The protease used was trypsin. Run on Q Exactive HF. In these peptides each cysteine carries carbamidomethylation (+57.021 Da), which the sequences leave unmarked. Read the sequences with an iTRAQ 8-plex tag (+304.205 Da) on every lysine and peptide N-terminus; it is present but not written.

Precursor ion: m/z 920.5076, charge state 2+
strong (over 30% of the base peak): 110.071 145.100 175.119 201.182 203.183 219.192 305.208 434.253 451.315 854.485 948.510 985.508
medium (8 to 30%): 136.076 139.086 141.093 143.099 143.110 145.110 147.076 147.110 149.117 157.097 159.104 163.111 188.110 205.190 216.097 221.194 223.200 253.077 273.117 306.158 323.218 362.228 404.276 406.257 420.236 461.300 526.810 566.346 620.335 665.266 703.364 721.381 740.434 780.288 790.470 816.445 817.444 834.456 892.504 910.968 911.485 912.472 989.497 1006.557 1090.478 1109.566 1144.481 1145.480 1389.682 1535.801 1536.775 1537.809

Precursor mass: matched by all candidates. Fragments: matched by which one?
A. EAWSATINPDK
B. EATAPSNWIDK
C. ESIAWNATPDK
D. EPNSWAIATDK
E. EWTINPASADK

The answer is E. b and y ions with a match: 4 for A, 4 for B, 4 for C, 5 for D and 10 for E.

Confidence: 99%
Assignments:
* 451.315 = y1
* 566.346 = y2
* 892.504 = y6
* 1006.557 = y7
* 434.253 = b1
* 620.335 = b2
* 721.381 = b3
* 834.456 = b4
* 948.510 = b5
* 1389.682 = b10
* 703.364 = b3-18
* 816.445 = b4-18
* 406.257 = a1
* 911.485 = parent-18(2+)